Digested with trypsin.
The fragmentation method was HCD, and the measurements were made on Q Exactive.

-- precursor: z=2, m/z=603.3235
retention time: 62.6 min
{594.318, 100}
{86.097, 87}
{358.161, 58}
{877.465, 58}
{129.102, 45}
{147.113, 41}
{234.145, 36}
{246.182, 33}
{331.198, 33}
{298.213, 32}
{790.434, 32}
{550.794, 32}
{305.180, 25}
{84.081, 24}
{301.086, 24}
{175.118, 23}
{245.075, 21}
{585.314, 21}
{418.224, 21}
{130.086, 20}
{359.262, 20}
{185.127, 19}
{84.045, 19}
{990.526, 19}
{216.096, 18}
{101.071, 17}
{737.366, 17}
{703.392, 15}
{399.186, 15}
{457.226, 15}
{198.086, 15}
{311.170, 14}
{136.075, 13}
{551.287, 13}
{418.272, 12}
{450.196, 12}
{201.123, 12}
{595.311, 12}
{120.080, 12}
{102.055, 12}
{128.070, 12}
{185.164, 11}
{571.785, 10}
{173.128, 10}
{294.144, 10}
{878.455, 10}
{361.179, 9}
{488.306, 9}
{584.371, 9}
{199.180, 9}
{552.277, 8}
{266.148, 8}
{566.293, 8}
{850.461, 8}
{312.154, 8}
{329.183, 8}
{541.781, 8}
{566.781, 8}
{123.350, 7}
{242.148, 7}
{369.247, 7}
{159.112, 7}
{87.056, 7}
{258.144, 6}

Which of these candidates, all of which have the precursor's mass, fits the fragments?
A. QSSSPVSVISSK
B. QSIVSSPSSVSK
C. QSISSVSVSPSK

QSISSVSVSPSK (C).

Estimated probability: 99%
Ions assigned:
  84.045 Imm-Q-NH3
  84.081 Imm-K-NH3
  86.097 Imm-L/I
  101.071 a_1
  129.102 y_1-H2O
  130.086 y_1-NH3
  147.113 y_1
  173.128 int(SI-CO)
  198.086 b_2-H2O
  201.123 int(SI)
  216.096 b_2
  234.145 y_2
  311.170 b_3-H2O
  312.154 b_3-NH3
  329.183 b_3
  331.198 y_3
  399.186 b_4-NH3
  418.224 y_4
  594.318 prec-H2O++
  703.392 y_7
  790.434 y_8
  877.465 y_9